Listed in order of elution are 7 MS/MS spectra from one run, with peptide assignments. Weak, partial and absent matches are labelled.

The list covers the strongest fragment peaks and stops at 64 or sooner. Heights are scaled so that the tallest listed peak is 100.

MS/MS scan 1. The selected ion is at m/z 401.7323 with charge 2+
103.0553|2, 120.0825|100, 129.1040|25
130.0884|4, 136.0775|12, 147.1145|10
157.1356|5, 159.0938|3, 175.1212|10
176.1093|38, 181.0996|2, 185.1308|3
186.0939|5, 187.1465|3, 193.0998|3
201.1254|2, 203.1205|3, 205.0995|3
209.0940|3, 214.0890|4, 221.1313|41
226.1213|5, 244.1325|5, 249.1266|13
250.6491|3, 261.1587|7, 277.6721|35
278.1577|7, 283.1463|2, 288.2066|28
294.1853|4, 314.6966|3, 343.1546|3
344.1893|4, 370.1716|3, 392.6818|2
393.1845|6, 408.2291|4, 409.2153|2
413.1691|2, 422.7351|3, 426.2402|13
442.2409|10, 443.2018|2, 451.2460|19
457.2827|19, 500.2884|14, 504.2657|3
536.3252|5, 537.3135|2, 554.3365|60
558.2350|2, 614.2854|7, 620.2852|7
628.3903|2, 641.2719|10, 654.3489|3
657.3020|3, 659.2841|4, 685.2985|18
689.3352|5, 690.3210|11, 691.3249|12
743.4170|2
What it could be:
1. FTPPVNK - 95%
Cleavages seen: 4 of 6; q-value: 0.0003; Precursor neutral mass: 801.450 Da; Residues whose order the peaks leave open: F1-T2, P4-V5
What each peak is:
103.0553|2 "none", 120.0825|100 "imm(F)", 129.1040|25 "y1-H2O"
130.0884|4 "y1-NH3", 136.0775|12 "none", 147.1145|10 "y1"
157.1356|5 "none", 159.0938|3 "none", 175.1212|10 "none"
176.1093|38 "none", 181.0996|2 "none", 185.1308|3 "none"
186.0939|5 "none", 187.1465|3 "none", 193.0998|3 "none"
201.1254|2 "none", 203.1205|3 "none", 205.0995|3 "none"
209.0940|3 "none", 214.0890|4 "none", 221.1313|41 "a2"
226.1213|5 "none", 244.1325|5 "y2-NH3", 249.1266|13 "b2"
250.6491|3 "none", 261.1587|7 "y2", 277.6721|35 "y5++"
278.1577|7 "none", 283.1463|2 "none", 288.2066|28 "none"
294.1853|4 "internal PPV", 314.6966|3 "none", 343.1546|3 "none"
344.1893|4 "none", 370.1716|3 "none", 392.6818|2 "none"
393.1845|6 "none", 408.2291|4 "internal PPVN", 409.2153|2 "none"
413.1691|2 "none", 422.7351|3 "none", 426.2402|13 "none"
442.2409|10 "none", 443.2018|2 "none", 451.2460|19 "none"
457.2827|19 "y4", 500.2884|14 "none", 504.2657|3 "none"
536.3252|5 "none", 537.3135|2 "y5-NH3", 554.3365|60 "y5"
558.2350|2 "none", 614.2854|7 "none", 620.2852|7 "none"
628.3903|2 "none", 641.2719|10 "none", 654.3489|3 "none"
657.3020|3 "none", 659.2841|4 "none", 685.2985|18 "none"
689.3352|5 "none", 690.3210|11 "none", 691.3249|12 "none"
743.4170|2 "none"

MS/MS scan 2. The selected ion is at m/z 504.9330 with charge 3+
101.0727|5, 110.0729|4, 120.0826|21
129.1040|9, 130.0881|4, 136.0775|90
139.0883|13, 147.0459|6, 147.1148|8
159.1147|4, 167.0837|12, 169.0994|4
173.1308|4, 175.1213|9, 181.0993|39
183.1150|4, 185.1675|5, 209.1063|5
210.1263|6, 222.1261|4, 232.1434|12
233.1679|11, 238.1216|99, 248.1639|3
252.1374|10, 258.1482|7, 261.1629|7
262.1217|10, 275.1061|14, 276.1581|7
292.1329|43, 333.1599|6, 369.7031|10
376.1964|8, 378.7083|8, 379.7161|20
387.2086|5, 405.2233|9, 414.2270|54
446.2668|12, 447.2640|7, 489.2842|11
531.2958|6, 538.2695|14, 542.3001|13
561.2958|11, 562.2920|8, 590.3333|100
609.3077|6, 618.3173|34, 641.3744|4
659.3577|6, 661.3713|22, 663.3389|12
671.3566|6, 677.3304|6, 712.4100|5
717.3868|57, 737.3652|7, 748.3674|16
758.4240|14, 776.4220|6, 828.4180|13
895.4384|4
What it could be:
1. HALTDAQLTDAQTK - 90%
Cleavages seen: 9 of 13; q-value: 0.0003; Precursor neutral mass: 1511.777 Da; Residues whose order the peaks leave open: H1-A2, L3-D5, A11-Q12
What each peak is:
101.0727|5 "imm(Q)", 110.0729|4 "imm(H)", 120.0826|21 "none"
129.1040|9 "y1-H2O", 130.0881|4 "y1-NH3", 136.0775|90 "none"
139.0883|13 "none", 147.0459|6 "none", 147.1148|8 "y1"
159.1147|4 "none", 167.0837|12 "none", 169.0994|4 "none"
173.1308|4 "none", 175.1213|9 "none", 181.0993|39 "none"
183.1150|4 "none", 185.1675|5 "none", 209.1063|5 "b2"
210.1263|6 "none", 222.1261|4 "none", 232.1434|12 "none"
233.1679|11 "none", 238.1216|99 "none", 248.1639|3 "y2"
252.1374|10 "none", 258.1482|7 "none", 261.1629|7 "none"
262.1217|10 "none", 275.1061|14 "none", 276.1581|7 "none"
292.1329|43 "none", 333.1599|6 "none", 369.7031|10 "none"
376.1964|8 "none", 378.7083|8 "none", 379.7161|20 "none"
387.2086|5 "none", 405.2233|9 "none", 414.2270|54 "none"
446.2668|12 "none", 447.2640|7 "y4", 489.2842|11 "none"
531.2958|6 "none", 538.2695|14 "b5", 542.3001|13 "none"
561.2958|11 "none", 562.2920|8 "y5", 590.3333|100 "none"
609.3077|6 "b6", 618.3173|34 "none", 641.3744|4 "none"
659.3577|6 "none", 661.3713|22 "none", 663.3389|12 "y6"
671.3566|6 "none", 677.3304|6 "none", 712.4100|5 "none"
717.3868|57 "none", 737.3652|7 "b7", 748.3674|16 "none"
758.4240|14 "none", 776.4220|6 "y7", 828.4180|13 "none"
895.4384|4 "none"

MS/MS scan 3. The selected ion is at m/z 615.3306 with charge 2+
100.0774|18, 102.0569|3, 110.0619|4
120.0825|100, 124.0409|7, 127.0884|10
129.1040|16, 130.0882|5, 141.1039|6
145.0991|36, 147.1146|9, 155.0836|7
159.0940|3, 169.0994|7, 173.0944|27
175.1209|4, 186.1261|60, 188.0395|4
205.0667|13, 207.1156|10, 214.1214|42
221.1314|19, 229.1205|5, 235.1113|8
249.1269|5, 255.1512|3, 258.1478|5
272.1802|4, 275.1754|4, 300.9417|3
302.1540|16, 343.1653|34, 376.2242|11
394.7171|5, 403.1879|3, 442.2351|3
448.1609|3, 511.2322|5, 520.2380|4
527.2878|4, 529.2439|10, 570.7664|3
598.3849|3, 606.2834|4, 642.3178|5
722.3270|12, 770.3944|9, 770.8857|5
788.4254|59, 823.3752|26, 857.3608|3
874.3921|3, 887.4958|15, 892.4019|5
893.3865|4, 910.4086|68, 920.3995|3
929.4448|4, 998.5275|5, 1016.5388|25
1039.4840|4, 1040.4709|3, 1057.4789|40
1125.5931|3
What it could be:
1. NVEVPTSQLDK - 90%
Cleavages seen: 4 of 10; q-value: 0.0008; Precursor neutral mass: 1228.647 Da; Residues whose order the peaks leave open: N1-V2, P5-D10
What each peak is:
100.0774|18 "none", 102.0569|3 "imm(E)", 110.0619|4 "none"
120.0825|100 "none", 124.0409|7 "none", 127.0884|10 "none"
129.1040|16 "y1-H2O", 130.0882|5 "y1-NH3", 141.1039|6 "none"
145.0991|36 "none", 147.1146|9 "y1", 155.0836|7 "none"
159.0940|3 "none", 169.0994|7 "none", 173.0944|27 "none"
175.1209|4 "none", 186.1261|60 "a2", 188.0395|4 "none"
205.0667|13 "none", 207.1156|10 "none", 214.1214|42 "b2"
221.1314|19 "none", 229.1205|5 "none", 235.1113|8 "none"
249.1269|5 "none", 255.1512|3 "none", 258.1478|5 "none"
272.1802|4 "none", 275.1754|4 "none", 300.9417|3 "none"
302.1540|16 "none", 343.1653|34 "b3", 376.2242|11 "none"
394.7171|5 "y7++", 403.1879|3 "none", 442.2351|3 "b4"
448.1609|3 "none", 511.2322|5 "none", 520.2380|4 "none"
527.2878|4 "internal PTSQL", 529.2439|10 "none", 570.7664|3 "none"
598.3849|3 "none", 606.2834|4 "none", 642.3178|5 "internal PTSQLD"
722.3270|12 "none", 770.3944|9 "none", 770.8857|5 "none"
788.4254|59 "y7", 823.3752|26 "none", 857.3608|3 "none"
874.3921|3 "none", 887.4958|15 "y8", 892.4019|5 "none"
893.3865|4 "none", 910.4086|68 "none", 920.3995|3 "none"
929.4448|4 "none", 998.5275|5 "y9-H2O", 1016.5388|25 "y9"
1039.4840|4 "none", 1040.4709|3 "none", 1057.4789|40 "none"
1125.5931|3 "none"

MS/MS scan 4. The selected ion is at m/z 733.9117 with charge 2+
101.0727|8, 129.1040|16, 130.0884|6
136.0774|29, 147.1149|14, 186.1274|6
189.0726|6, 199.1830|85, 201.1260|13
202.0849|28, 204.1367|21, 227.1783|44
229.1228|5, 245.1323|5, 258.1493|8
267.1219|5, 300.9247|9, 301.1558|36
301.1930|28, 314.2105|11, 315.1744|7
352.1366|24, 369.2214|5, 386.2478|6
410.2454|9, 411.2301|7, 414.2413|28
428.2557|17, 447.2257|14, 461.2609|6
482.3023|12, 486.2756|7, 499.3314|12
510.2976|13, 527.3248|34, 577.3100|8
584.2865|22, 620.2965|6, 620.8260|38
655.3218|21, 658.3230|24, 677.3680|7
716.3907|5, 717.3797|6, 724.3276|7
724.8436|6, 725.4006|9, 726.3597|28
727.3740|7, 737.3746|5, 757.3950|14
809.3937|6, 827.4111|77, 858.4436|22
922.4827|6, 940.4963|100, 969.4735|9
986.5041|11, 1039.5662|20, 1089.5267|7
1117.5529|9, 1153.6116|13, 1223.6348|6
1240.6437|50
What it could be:
1. LISNVITAAHNEGK - 99%
Cleavages seen: 12 of 13; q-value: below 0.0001; Precursor neutral mass: 1465.809 Da; Residues whose order the peaks leave open: N11-E12
What each peak is:
101.0727|8 "none", 129.1040|16 "y1-H2O", 130.0884|6 "y1-NH3"
136.0774|29 "none", 147.1149|14 "y1", 186.1274|6 "y2-H2O"
189.0726|6 "none", 199.1830|85 "a2", 201.1260|13 "internal IS"
202.0849|28 "internal SN", 204.1367|21 "y2", 227.1783|44 "b2"
229.1228|5 "none", 245.1323|5 "none", 258.1493|8 "none"
267.1219|5 "none", 300.9247|9 "none", 301.1558|36 "internal SNV"
301.1930|28 "none", 314.2105|11 "b3", 315.1744|7 "none"
352.1366|24 "none", 369.2214|5 "none", 386.2478|6 "none"
410.2454|9 "b4-H2O", 411.2301|7 "b4-NH3", 414.2413|28 "internal ISNV"
428.2557|17 "b4", 447.2257|14 "y4", 461.2609|6 "none"
482.3023|12 "none", 486.2756|7 "none", 499.3314|12 "a5"
510.2976|13 "b5-NH3", 527.3248|34 "b5", 577.3100|8 "y11++"
584.2865|22 "y5", 620.2965|6 "none", 620.8260|38 "y12++"
655.3218|21 "y6", 658.3230|24 "none", 677.3680|7 "y13++"
716.3907|5 "none", 717.3797|6 "none", 724.3276|7 "none"
724.8436|6 "none", 725.4006|9 "parent-NH3++", 726.3597|28 "y7"
727.3740|7 "none", 737.3746|5 "none", 757.3950|14 "none"
809.3937|6 "y8-H2O", 827.4111|77 "y8", 858.4436|22 "none"
922.4827|6 "y9-H2O", 940.4963|100 "y9", 969.4735|9 "none"
986.5041|11 "none", 1039.5662|20 "y10", 1089.5267|7 "none"
1117.5529|9 "none", 1153.6116|13 "y11", 1223.6348|6 "none"
1240.6437|50 "y12"
Probable second peptide in the scan: GMYMQTVGDANPGK [z=2] - b2 at 189.0726, y3 at 301.1930, b3 at 352.1366, y5 at 486.2756, y7 at 658.3230, y8 at 757.3950, y9 at 858.4436, y10 at 986.5041

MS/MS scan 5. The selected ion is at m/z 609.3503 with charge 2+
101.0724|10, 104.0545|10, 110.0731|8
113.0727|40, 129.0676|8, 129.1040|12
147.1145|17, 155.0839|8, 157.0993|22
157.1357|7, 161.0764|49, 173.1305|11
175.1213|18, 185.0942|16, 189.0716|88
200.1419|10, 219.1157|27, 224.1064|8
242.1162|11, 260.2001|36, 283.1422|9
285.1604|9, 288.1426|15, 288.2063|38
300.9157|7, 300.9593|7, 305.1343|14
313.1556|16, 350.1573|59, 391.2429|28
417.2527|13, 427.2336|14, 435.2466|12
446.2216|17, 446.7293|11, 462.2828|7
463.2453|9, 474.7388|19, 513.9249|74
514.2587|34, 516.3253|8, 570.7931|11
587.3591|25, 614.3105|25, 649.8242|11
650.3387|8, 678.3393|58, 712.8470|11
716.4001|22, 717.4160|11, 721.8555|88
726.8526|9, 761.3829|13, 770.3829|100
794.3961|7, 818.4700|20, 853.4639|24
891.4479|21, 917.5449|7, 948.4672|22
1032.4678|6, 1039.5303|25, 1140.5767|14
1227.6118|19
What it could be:
1. GAATVTTVALADK - 90%
Cleavages seen: 5 of 12; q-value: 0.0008; Precursor neutral mass: 1216.686 Da; Residues whose order the peaks leave open: G1-A2, A3-T4, T7-D12
What each peak is:
101.0724|10 "a2", 104.0545|10 "none", 110.0731|8 "none"
113.0727|40 "none", 129.0676|8 "b2", 129.1040|12 "y1-H2O"
147.1145|17 "y1", 155.0839|8 "none", 157.0993|22 "none"
157.1357|7 "none", 161.0764|49 "none", 173.1305|11 "none"
175.1213|18 "none", 185.0942|16 "none", 189.0716|88 "none"
200.1419|10 "none", 219.1157|27 "none", 224.1064|8 "none"
242.1162|11 "none", 260.2001|36 "none", 283.1422|9 "b4-H2O"
285.1604|9 "none", 288.1426|15 "none", 288.2063|38 "none"
300.9157|7 "none", 300.9593|7 "none", 305.1343|14 "none"
313.1556|16 "none", 350.1573|59 "none", 391.2429|28 "none"
417.2527|13 "none", 427.2336|14 "none", 435.2466|12 "none"
446.2216|17 "none", 446.7293|11 "none", 462.2828|7 "none"
463.2453|9 "none", 474.7388|19 "none", 513.9249|74 "none"
514.2587|34 "none", 516.3253|8 "none", 570.7931|11 "none"
587.3591|25 "none", 614.3105|25 "none", 649.8242|11 "none"
650.3387|8 "none", 678.3393|58 "none", 712.8470|11 "none"
716.4001|22 "none", 717.4160|11 "y7", 721.8555|88 "none"
726.8526|9 "none", 761.3829|13 "none", 770.3829|100 "none"
794.3961|7 "none", 818.4700|20 "y8", 853.4639|24 "none"
891.4479|21 "none", 917.5449|7 "y9", 948.4672|22 "none"
1032.4678|6 "none", 1039.5303|25 "none", 1140.5767|14 "none"
1227.6118|19 "none"
Probable second peptide in the scan: GMVPSGASTGEHEAVELR [z=3] - y1 at 175.1213, b2 at 189.0716, b3 at 288.1426, y2 at 288.2063, y3 at 417.2527, y5 at 587.3591, y6 at 716.4001, y7 at 853.4639, y9 at 1039.5303, y10 at 1140.5767, y11 at 1227.6118

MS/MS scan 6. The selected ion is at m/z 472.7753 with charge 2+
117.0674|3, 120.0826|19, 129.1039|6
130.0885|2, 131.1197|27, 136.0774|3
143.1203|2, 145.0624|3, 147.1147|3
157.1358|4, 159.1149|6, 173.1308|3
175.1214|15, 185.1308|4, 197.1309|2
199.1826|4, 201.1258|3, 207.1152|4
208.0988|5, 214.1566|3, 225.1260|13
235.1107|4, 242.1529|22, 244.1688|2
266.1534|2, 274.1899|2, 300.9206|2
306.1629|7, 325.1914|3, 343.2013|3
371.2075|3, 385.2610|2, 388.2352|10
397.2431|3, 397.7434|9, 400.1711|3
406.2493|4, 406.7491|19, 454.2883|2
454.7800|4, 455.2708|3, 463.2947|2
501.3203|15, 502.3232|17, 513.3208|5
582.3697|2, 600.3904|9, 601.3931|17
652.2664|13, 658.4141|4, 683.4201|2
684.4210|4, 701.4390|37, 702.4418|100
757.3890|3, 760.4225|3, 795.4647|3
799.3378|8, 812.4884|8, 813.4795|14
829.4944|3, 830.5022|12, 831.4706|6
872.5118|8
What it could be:
1. IAEILEEK - 80%
2. other - 20%
Precursor neutral mass: 943.536 Da
What each peak is:
117.0674|3 "none", 120.0826|19 "none", 129.1039|6 "y1-H2O"
130.0885|2 "y1-NH3", 131.1197|27 "none", 136.0774|3 "none"
143.1203|2 "none", 145.0624|3 "none", 147.1147|3 "y1"
157.1358|4 "a2", 159.1149|6 "none", 173.1308|3 "none"
175.1214|15 "none", 185.1308|4 "b2", 197.1309|2 "none"
199.1826|4 "none", 201.1258|3 "none", 207.1152|4 "none"
208.0988|5 "none", 214.1566|3 "none", 225.1260|13 "none"
235.1107|4 "none", 242.1529|22 "none", 244.1688|2 "none"
266.1534|2 "none", 274.1899|2 "none", 300.9206|2 "none"
306.1629|7 "none", 325.1914|3 "none", 343.2013|3 "none"
371.2075|3 "none", 385.2610|2 "none", 388.2352|10 "none"
397.2431|3 "none", 397.7434|9 "none", 400.1711|3 "none"
406.2493|4 "none", 406.7491|19 "none", 454.2883|2 "none"
454.7800|4 "none", 455.2708|3 "none", 463.2947|2 "none"
501.3203|15 "none", 502.3232|17 "none", 513.3208|5 "none"
582.3697|2 "none", 600.3904|9 "none", 601.3931|17 "none"
652.2664|13 "none", 658.4141|4 "none", 683.4201|2 "none"
684.4210|4 "none", 701.4390|37 "none", 702.4418|100 "none"
757.3890|3 "none", 760.4225|3 "y6", 795.4647|3 "none"
799.3378|8 "none", 812.4884|8 "none", 813.4795|14 "none"
829.4944|3 "none", 830.5022|12 "none", 831.4706|6 "none"
872.5118|8 "none"

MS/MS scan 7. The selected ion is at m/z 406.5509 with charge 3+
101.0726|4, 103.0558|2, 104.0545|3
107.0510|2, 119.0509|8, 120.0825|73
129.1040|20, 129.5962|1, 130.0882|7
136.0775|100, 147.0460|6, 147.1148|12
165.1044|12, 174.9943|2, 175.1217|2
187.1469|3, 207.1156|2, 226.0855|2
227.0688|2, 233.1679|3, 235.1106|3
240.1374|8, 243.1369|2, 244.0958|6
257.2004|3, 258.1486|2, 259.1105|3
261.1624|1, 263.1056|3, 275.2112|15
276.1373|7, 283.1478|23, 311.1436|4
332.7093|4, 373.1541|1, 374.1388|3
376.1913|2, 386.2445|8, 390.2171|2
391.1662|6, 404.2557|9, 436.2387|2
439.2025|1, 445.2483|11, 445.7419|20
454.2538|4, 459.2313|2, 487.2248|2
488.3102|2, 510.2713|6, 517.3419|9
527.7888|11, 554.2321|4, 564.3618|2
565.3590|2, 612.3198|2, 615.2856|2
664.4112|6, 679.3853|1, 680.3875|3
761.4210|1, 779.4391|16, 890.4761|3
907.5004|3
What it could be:
1. YFQDFLEKK - 99%
Cleavages seen: 8 of 8; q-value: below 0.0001; Precursor neutral mass: 1216.631 Da; Residues whose order the peaks leave open: none
What each peak is:
101.0726|4 "imm(Q)", 103.0558|2 "none", 104.0545|3 "none"
107.0510|2 "none", 119.0509|8 "none", 120.0825|73 "imm(F)"
129.1040|20 "y1-H2O", 129.5962|1 "y2-NH3++", 130.0882|7 "y1-NH3"
136.0775|100 "imm(Y)", 147.0460|6 "none", 147.1148|12 "y1"
165.1044|12 "none", 174.9943|2 "none", 175.1217|2 "none"
187.1469|3 "none", 207.1156|2 "none", 226.0855|2 "none"
227.0688|2 "none", 233.1679|3 "internal FL-CO", 235.1106|3 "internal DF-CO"
240.1374|8 "internal EK-H2O", 243.1369|2 "internal LE", 244.0958|6 "internal QD"
257.2004|3 "y2-H2O", 258.1486|2 "internal EK", 259.1105|3 "none"
261.1624|1 "internal FL", 263.1056|3 "internal DF", 275.2112|15 "y2"
276.1373|7 "internal FQ", 283.1478|23 "a2", 311.1436|4 "b2"
332.7093|4 "y5++", 373.1541|1 "none", 374.1388|3 "none"
376.1913|2 "internal DFL", 386.2445|8 "y3-H2O", 390.2171|2 "none"
391.1662|6 "internal FQD", 404.2557|9 "y3", 436.2387|2 "none"
439.2025|1 "b3", 445.2483|11 "y7-H2O++", 445.7419|20 "y7-NH3++"
454.2538|4 "y7++", 459.2313|2 "none", 487.2248|2 "none"
488.3102|2 "none", 510.2713|6 "none", 517.3419|9 "y4"
527.7888|11 "y8++", 554.2321|4 "b4", 564.3618|2 "none"
565.3590|2 "none", 612.3198|2 "none", 615.2856|2 "none"
664.4112|6 "y5", 679.3853|1 "none", 680.3875|3 "none"
761.4210|1 "none", 779.4391|16 "y6", 890.4761|3 "y7-NH3"
907.5004|3 "y7"

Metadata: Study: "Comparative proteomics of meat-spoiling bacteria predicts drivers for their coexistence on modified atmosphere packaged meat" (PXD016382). Five meat-spoiling bacteria (Brochothrix thermosphacta and four lactic acid bacteria of the genera Carnobacterium and Leuconostoc) were grown in a meat simulation medium under constant aeration with air, 100% N2, 30% CO2/70% O2 or 30% CO2/70% N2. The study asks how oxygen and carbon dioxide reshape each species' proteome, using label-free quantitative proteomics of exponential-phase cells from triplicate cultures. Recorded for this sample: material: bacterial cells; medium: meat simulation medium; time: exponential growth phase. Protein digestion was performed with trypsin. Instrument used: Q Exactive HF-X. Fragmentation used: HCD.